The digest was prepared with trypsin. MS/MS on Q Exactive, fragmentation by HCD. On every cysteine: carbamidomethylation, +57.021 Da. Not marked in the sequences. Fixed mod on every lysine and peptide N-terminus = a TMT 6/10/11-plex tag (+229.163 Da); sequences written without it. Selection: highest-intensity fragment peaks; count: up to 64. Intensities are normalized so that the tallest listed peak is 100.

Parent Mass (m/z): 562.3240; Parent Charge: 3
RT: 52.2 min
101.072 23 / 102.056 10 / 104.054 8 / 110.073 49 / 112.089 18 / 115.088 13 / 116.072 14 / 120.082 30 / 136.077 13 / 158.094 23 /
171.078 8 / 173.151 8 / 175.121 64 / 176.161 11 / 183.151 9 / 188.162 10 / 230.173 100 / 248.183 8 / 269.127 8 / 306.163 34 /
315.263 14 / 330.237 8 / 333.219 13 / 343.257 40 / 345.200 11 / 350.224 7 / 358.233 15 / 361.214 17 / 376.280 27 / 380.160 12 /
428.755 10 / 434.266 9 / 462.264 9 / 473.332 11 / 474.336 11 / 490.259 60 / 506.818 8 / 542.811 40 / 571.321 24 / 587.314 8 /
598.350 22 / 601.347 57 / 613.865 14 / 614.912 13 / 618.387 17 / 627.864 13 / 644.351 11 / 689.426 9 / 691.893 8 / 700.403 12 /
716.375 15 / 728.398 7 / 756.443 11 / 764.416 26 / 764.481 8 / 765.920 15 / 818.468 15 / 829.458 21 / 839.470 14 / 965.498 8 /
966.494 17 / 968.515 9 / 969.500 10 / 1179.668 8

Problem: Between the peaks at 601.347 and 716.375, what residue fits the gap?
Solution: Peak-to-peak difference 115.028; matches aspartate (D), residue mass 115.027.

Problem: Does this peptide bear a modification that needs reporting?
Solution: None to report.

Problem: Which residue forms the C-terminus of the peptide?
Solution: Arginine, written R.

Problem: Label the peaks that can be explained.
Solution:
  175.12 y1 +R
  601.35 y5
  716.38 y6 +D
  829.46 y7 +L
  598.35 y10^2 +PLR
  361.21 b1 +M
  490.26 b2 +E
  587.31 b3 +P
  700.40 b4 +L
  428.76 b5^2 +R
  542.81 b7^2 +LD
  571.32 b8^2 +G
  627.86 b9^2 +L
  691.89 b10^2 +Q
  158.09 y1-NH3
  839.47 b5-NH3
  333.22 a1
  462.26 a2
  101.07 Imm-Q
  102.06 Imm-E
  104.05 Imm-M
  112.09 Imm-R-NH3
  230.17 tag ion

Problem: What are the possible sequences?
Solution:
#1 MEPLRLDGLQQR, probability 99%

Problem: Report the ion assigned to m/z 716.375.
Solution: The signal at m/z 716.375 corresponds to y6, namely the last 6 residues (DGLQQR), charge 1+.

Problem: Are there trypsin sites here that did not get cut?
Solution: missed=1; after R5.

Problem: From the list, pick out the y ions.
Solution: y1, y5, y6, y7 and y10.